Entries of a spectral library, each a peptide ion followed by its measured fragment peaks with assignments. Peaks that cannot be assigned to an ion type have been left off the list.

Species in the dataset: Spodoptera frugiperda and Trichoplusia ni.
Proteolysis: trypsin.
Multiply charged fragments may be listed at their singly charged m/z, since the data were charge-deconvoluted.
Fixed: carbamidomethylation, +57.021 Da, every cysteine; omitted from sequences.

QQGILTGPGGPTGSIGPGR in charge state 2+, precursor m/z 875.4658
143.12=191 int. GI-CO; 171.11=35 int. GI; 175.12=137 y1; 197.13=44 int. LT-H2O; 212.10=53 int. GPG;
215.14=72 int. LT; 239.11=146 b2-H2O; 240.10=183 b2-NH3; 257.12=156 b2; 296.14=117 b3-H2O;
297.12=289 b3-NH3; 299.17=83 int. QGI; 314.15=199 b3; 329.19=113 y3; 386.21=251 y4;
399.23=47 a4; 409.22=174 b4-H2O; 410.20=312 b4-NH3; 427.23=107 b4; 499.30=65 y5;
522.31=75 b5-H2O; 523.29=64 b5-NH3; 586.33=38 y6; 624.34=48 b6-NH3; 643.35=91 y7;
841.45=199 y9; 898.47=155 y10; 955.50=111 y11; 1034.53=36 y12-H2O; 1052.55=757 y12;
1092.55=55 y13-NH3; 1109.57=1000 y13; 1192.60=56 y14-H2O; 1210.62=846 y14; 1323.70=585 y15;
1493.81=275 y17
P(correct): 99%